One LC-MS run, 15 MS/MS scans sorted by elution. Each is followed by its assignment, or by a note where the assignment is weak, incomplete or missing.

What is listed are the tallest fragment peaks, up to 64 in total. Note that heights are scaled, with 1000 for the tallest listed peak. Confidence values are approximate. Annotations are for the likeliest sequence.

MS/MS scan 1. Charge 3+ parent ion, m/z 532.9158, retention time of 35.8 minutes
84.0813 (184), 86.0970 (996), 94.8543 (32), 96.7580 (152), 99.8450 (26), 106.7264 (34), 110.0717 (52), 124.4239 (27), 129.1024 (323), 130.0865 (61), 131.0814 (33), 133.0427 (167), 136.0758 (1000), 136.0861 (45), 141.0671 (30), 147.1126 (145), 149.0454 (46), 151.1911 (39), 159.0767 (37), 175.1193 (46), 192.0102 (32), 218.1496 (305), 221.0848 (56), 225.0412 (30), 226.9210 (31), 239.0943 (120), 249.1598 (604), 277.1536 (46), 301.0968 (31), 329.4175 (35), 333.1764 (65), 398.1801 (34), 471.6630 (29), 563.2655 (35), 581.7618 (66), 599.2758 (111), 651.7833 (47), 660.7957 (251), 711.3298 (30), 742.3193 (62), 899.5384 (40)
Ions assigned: 147.11: y1, 218.15: y2, 333.18: y3, 599.28: y5, 581.76: y10++, 660.80: y12++, 742.32: y13++, 277.15: b2, 129.10: y1-H2O, 130.09: y1-NH3, 651.78: y12-H2O++, 249.16: a2, 131.08: GT-CO internal, 141.07: GT-H2O internal, 159.08: GT internal, 84.08: imm(K-NH3), 86.10: imm(L/I), 110.07: imm(H), 133.04: imm(C(cam)), 136.08: imm(Y)
Hits: {"LYGTC(+57.02)STSKHEDAK": "secure, 99%"}
Calculated monoisotopic mass: 1595.7250 Da; Mass error: +0.4 ppm; Intensity explained: 83%

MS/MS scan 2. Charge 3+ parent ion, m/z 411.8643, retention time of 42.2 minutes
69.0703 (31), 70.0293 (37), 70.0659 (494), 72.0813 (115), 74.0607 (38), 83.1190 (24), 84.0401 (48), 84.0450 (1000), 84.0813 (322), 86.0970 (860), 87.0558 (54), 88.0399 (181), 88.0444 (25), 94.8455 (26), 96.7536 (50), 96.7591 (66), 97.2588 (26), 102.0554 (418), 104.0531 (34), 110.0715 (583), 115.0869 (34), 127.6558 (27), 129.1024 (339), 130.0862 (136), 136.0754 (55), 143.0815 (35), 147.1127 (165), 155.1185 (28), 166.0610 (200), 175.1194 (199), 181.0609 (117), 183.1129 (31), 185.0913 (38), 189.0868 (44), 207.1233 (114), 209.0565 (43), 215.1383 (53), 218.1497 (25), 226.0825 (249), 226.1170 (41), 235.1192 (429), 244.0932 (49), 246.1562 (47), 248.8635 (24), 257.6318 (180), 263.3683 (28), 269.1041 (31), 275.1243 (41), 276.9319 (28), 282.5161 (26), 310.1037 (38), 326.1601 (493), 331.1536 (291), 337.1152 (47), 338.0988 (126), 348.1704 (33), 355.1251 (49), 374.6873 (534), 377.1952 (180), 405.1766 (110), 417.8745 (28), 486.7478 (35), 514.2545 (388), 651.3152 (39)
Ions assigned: 175.12: y1, 246.16: y2, 377.20: y3, 514.25: y4, 257.63: y4++, 651.32: y5, 326.16: y5++, 374.69: y6++, 244.09: b2, 486.75: y8-H2O++, 226.08: b2-H2O, 355.13: b3-H2O, 102.06: a1, 207.12: PH-CO internal, 235.12: PH internal, 275.12: HH internal, 70.07: imm(P), 84.05: imm(E-H2O), 86.10: imm(L/I), 87.06: imm(N), 104.05: imm(M), 110.07: imm(H)
Hits: {"ENELPHHMAR": "secure, 99%"}
Calculated monoisotopic mass: 1232.5720 Da; Mass error: -0.8 ppm; Intensity explained: 67%

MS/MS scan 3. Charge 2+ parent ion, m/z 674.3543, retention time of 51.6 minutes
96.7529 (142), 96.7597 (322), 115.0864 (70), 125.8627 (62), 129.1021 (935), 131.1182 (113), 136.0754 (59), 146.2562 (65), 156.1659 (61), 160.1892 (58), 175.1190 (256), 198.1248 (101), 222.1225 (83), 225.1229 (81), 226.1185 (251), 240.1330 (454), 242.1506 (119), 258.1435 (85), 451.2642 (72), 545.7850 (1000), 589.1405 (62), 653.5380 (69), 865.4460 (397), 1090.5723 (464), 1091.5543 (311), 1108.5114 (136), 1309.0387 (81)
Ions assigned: 175.12: y1, 451.26: y3, 865.45: y7, 1090.57: y9, 545.79: y9++, 258.14: b2, 240.13: b2-H2O, 198.12: PQ-CO internal, 226.12: PQ internal, 136.08: imm(Y)
Hits: {"KEPQSNNVYIR": "probable, 90%"}
Calculated monoisotopic mass: 1346.6943 Da; Mass error: -0.2 ppm; Intensity explained: 53%

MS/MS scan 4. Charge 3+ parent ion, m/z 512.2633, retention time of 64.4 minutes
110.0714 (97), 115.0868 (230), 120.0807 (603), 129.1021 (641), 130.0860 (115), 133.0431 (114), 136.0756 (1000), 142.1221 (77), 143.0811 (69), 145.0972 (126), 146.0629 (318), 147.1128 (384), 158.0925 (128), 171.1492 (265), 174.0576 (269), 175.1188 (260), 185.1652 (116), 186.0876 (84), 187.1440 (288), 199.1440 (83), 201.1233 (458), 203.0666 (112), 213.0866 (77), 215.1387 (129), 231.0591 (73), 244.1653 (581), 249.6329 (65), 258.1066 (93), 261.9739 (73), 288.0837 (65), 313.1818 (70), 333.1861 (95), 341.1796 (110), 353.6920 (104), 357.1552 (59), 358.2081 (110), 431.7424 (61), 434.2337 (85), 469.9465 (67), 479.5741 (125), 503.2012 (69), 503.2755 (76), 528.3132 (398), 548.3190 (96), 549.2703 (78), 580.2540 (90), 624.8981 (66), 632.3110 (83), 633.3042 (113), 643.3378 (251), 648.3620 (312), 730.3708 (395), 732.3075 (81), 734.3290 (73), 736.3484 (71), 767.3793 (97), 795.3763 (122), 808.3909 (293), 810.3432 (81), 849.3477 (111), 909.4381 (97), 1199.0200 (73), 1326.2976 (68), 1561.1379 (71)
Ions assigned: 147.11: y1, 244.17: y2, 358.21: y3, 528.31: y5, 643.34: y6, 730.37: y7, 199.14: b2, 129.10: y1-H2O, 130.09: y1-NH3, 341.18: y3-NH3, 171.15: a2, 136.08: imm(Y)
Hits: {"VVKDEYASDAVNPK": "secure, 99%"}
Calculated monoisotopic mass: 1533.7675 Da; Mass error: +0.4 ppm; Intensity explained: 39%

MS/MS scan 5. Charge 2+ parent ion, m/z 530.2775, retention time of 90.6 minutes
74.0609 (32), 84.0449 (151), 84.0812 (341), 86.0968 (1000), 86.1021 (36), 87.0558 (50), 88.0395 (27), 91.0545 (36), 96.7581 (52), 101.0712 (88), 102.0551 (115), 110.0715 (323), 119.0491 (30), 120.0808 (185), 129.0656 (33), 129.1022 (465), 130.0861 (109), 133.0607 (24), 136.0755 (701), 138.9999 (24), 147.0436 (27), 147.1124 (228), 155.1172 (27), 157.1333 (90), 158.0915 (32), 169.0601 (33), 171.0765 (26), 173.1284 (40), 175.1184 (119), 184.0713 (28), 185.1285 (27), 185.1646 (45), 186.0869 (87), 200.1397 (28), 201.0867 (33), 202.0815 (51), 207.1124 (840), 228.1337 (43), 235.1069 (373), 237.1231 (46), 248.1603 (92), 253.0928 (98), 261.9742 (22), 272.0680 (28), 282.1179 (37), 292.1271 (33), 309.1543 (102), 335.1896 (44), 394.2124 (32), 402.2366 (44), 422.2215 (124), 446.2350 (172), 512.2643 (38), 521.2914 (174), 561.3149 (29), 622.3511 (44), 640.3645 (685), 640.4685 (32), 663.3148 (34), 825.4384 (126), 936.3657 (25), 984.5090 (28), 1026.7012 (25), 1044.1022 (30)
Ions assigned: 147.11: y1, 640.36: y6, 825.44: y8, 235.11: b2, 292.13: b3, 129.10: y1-H2O, 130.09: y1-NH3, 622.35: y6-H2O, 207.11: a2, 84.04: imm(E-H2O), 84.08: imm(K-NH3), 101.07: imm(Q), 102.06: imm(E), 120.08: imm(F)
Hits: {"SFGQPPEAVK": "probable, 90%"}
Calculated monoisotopic mass: 1058.5397 Da; Mass error: +0.7 ppm; Intensity explained: 46%

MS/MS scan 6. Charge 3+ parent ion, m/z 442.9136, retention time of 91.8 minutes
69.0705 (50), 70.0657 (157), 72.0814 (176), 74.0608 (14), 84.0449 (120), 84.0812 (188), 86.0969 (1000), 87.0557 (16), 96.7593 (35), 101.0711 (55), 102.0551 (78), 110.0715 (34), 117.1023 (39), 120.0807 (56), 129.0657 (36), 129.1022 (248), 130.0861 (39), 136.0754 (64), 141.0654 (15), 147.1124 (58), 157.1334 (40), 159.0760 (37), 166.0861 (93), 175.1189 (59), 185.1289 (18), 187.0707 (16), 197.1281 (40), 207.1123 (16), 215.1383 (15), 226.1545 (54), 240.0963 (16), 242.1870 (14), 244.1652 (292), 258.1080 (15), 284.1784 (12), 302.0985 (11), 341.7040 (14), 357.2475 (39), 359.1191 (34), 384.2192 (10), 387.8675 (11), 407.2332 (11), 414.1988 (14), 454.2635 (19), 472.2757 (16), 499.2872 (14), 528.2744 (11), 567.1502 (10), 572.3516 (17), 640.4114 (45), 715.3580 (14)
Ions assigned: 147.11: y1, 74.06: y1++, 244.17: y2, 357.25: y3, 472.28: y4, 715.36: y7, 242.19: b2, 499.29: b4, 129.10: y1-H2O, 130.09: y1-NH3, 226.15: y2-H2O, 454.26: y4-H2O, 159.08: GE-CO internal, 187.07: GE internal, 240.10: EQ-H2O internal, 258.11: EQ internal, 302.10: GED internal, 359.12: GGED internal, 70.07: imm(P), 84.04: imm(E-H2O), 84.08: imm(K-NH3), 86.10: imm(L/I), 101.07: imm(Q), 102.06: imm(E)
Hits: {"IKEQLGGEDIPK": "secure, 99%"}
Calculated monoisotopic mass: 1325.7191 Da; Mass error: -0.1 ppm; Intensity explained: 73%

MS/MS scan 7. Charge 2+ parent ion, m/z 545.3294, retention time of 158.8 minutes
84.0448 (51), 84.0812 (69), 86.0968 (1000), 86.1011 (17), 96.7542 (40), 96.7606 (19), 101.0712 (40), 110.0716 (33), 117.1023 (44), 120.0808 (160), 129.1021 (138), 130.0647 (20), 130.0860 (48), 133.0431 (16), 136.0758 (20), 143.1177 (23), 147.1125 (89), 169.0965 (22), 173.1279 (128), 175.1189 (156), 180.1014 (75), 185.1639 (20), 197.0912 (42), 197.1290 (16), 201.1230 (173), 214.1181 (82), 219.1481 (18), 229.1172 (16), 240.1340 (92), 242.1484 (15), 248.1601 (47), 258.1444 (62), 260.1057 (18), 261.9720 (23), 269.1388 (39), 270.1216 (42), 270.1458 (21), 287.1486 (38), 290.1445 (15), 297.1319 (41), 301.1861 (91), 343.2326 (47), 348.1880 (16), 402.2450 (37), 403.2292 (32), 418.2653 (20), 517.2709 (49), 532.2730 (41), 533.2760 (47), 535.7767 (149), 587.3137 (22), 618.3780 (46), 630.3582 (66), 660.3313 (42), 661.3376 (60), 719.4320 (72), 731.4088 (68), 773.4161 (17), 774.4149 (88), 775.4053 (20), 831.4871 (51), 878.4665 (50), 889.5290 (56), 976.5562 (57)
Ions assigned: 147.11: y1, 248.16: y2, 418.27: y4, 618.38: y6, 719.43: y7, 889.53: y9, 201.12: b2, 258.14: b3, 129.10: y1-H2O, 130.09: y1-NH3, 240.13: b3-H2O, 173.13: a2, 84.08: imm(K-NH3), 86.10: imm(L/I)
Hits: {"ISGLTSIAVTK": "secure, 99%"}
Calculated monoisotopic mass: 1088.6441 Da; Mass error: +0.1 ppm; Intensity explained: 48%
Likely also present: QWLQEIDR, 2+, precursor 544.28. Ions: 175.12: y1, 290.14: y2, 403.23: y3, 532.27: y4, 660.33: y5, 773.42: y6

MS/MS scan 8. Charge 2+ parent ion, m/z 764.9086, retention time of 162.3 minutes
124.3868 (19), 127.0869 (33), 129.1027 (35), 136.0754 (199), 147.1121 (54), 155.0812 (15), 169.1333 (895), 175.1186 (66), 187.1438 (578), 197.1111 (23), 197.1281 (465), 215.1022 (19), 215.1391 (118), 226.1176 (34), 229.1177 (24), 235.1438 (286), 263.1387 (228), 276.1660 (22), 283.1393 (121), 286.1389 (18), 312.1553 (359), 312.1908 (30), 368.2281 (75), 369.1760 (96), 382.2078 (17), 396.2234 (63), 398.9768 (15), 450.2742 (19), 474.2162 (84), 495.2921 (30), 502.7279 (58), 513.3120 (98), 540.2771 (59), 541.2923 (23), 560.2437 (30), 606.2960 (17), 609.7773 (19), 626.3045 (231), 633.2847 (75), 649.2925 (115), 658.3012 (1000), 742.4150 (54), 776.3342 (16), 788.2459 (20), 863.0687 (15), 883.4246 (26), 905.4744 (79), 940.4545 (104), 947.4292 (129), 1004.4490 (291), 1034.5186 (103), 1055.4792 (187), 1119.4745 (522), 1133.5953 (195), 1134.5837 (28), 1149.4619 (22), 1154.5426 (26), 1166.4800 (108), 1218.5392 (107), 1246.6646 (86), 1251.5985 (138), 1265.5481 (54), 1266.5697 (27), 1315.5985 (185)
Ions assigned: 175.12: y1, 513.31: y4, 742.42: y6, 905.47: y7, 1034.52: y8, 1133.60: y9, 1246.66: y10, 155.08: b2, 283.14: b3, 396.22: b4, 495.29: b5, 127.09: a2, 368.23: a4, 136.08: imm(Y)
Hits: {"GPQIVEYTQPIQR": "probable, 90%"}
Calculated monoisotopic mass: 1527.8045 Da; Mass error: -1.2 ppm; Intensity explained: 15%
Likely also present: TIPVDGPYM(+15.99)TYTR, 2+, precursor 765.37. Ions: 215.14: b2, 276.17: y2, 312.19: b3, 540.28: y4, 947.43: y7, 1004.45: y8, 1119.47: y9, 1218.54: y10, 1315.60: y11

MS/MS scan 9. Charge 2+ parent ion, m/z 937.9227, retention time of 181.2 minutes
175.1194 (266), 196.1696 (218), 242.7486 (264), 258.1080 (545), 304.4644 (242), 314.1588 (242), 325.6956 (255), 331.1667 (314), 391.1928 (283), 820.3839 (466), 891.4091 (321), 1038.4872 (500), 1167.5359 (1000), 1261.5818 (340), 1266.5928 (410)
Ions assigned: 175.12: y1, 391.19: y3, 820.38: y7, 891.41: y8, 1038.49: y9, 1167.54: y10, 1266.59: y11, 258.11: GEA internal
Hits: {"STGEAYVEFANTDVSER": "probable, 90%"}
Calculated monoisotopic mass: 1873.8330 Da; Mass error: -1.1 ppm; Intensity explained: 67%

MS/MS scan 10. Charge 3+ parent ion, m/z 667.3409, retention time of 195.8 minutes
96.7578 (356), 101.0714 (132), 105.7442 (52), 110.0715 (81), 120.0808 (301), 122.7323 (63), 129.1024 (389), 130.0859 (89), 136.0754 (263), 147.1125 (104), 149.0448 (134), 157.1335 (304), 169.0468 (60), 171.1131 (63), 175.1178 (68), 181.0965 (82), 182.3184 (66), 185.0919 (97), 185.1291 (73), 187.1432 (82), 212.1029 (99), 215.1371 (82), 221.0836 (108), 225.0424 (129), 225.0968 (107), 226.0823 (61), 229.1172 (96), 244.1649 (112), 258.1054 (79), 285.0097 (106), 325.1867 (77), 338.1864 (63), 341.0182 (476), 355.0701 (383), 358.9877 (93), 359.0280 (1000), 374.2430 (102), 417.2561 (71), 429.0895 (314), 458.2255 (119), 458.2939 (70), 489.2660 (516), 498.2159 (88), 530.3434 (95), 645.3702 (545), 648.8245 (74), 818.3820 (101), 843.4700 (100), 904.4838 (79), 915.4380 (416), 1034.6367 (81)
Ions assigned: 147.11: y1, 489.27: y5, 818.38: y8, 915.44: y9, 458.23: y9++, 417.26: b3, 530.34: b4, 645.37: b5, 843.47: b7, 129.10: y1-H2O, 130.09: y1-NH3, 374.24: FLL internal, 101.07: imm(Q), 120.08: imm(F)
Hits: {"RFLLDPTQNPDVDPASSK": "probable, 90%"}
Calculated monoisotopic mass: 1999.0011 Da; Mass error: -0.1 ppm; Intensity explained: 35%

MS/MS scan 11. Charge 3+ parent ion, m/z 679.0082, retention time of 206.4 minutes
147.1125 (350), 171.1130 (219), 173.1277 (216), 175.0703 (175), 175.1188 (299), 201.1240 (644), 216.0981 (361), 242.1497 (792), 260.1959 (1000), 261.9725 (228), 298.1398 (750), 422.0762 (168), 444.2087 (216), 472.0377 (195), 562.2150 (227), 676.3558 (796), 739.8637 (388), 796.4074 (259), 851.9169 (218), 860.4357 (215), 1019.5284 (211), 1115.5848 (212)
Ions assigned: 147.11: y1, 260.20: y2, 676.36: y6, 1019.53: y9, 739.86: y13++, 796.41: y14++, 860.44: y15++, 444.21: b4, 851.92: y15-NH3++, 298.14: b3-H2O, 175.07: a2, 173.13: SL-CO internal, 201.12: SL internal, 242.15: LQ internal
Hits: {"DSLQITDDKETISVDDIK": "probable, 90%"}
Calculated monoisotopic mass: 2034.0005 Da; Mass error: +1.1 ppm; Intensity explained: 77%

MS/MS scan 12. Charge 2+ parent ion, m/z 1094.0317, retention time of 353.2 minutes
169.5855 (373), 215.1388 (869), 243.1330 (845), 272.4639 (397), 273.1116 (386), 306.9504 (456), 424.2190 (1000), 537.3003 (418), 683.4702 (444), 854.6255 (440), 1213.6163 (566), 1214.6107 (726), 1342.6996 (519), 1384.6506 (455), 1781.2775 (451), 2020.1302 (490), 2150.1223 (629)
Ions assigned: 424.22: y3, 537.30: y4, 1213.62: y10, 243.13: b2, 215.14: a2, 1214.61: y10 13C
Hits: {"EILNNDFQFETADLLYNK": "uncertain, 60%"}

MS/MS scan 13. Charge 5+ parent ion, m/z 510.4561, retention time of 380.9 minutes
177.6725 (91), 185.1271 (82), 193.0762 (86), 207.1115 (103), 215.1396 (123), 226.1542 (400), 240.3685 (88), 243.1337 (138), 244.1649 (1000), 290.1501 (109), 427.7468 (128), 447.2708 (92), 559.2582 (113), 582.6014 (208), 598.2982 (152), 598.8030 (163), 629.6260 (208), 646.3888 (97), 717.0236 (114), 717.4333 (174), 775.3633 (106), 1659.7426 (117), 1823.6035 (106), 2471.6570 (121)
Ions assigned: 244.16: y2, 646.39: y6, 717.43: y7, 427.75: y8++, 226.15: y2-H2O, 290.15: AAF internal
Hits: {"SALEKDDSTASHSFAFHAAAFLPK": "uncertain, 60%"}

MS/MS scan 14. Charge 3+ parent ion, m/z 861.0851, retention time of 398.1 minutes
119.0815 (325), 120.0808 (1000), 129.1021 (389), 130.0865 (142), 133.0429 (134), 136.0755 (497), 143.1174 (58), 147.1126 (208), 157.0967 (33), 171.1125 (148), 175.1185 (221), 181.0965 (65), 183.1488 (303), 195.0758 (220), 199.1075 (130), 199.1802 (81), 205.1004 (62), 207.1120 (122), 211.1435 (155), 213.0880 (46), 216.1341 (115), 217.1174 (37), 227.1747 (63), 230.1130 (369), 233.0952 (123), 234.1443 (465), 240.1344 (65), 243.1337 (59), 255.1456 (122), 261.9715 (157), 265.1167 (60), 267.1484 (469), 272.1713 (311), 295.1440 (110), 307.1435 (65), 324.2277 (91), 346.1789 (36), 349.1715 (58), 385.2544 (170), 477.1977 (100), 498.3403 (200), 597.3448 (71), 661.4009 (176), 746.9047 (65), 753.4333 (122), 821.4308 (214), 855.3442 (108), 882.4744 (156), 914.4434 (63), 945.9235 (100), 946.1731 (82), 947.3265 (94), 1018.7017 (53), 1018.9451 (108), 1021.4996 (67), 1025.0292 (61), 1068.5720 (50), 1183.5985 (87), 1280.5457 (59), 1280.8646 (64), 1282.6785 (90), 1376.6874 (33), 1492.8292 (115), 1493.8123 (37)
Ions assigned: 175.12: y1, 597.34: y5, 753.43: y7, 882.47: y8, 1068.57: y10, 1183.60: y11, 1282.68: y12, 746.90: y14++, 207.11: a2, 477.20: PTYD internal, 120.08: imm(F), 133.04: imm(C(cam)), 136.08: imm(Y)
Hits: {"AYPTYDFAC(+57.02)PIVDSVEGVTHALR": "probable, 90%"}
Calculated monoisotopic mass: 2580.2319 Da; Mass error: +0.6 ppm; Intensity explained: 28%

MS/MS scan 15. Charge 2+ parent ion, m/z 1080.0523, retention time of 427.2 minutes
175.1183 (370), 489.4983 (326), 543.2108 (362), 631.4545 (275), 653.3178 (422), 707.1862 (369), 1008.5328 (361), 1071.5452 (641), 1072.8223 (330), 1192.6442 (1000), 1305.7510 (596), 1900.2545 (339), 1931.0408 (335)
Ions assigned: 175.12: y1, 653.32: y5, 1008.53: y8, 1192.64: y10, 1305.75: y11, 543.21: b5-NH3, 1071.55: p-NH3++
Hits: {"QTQSDFFLLAELLSDYIR": "probable, 90%"}
Calculated monoisotopic mass: 2158.0946 Da; Mass error: -2.1 ppm; Intensity explained: 66%

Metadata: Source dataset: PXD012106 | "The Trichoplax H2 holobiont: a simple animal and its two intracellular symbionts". Organism(s): Trichoplax sp. H2. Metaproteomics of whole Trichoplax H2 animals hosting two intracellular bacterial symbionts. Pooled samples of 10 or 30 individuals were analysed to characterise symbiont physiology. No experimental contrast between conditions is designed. Sample details: material: whole animals. The proteins underwent trypsin digestion. Which instrument and fragmentation? Q Exactive and HCD.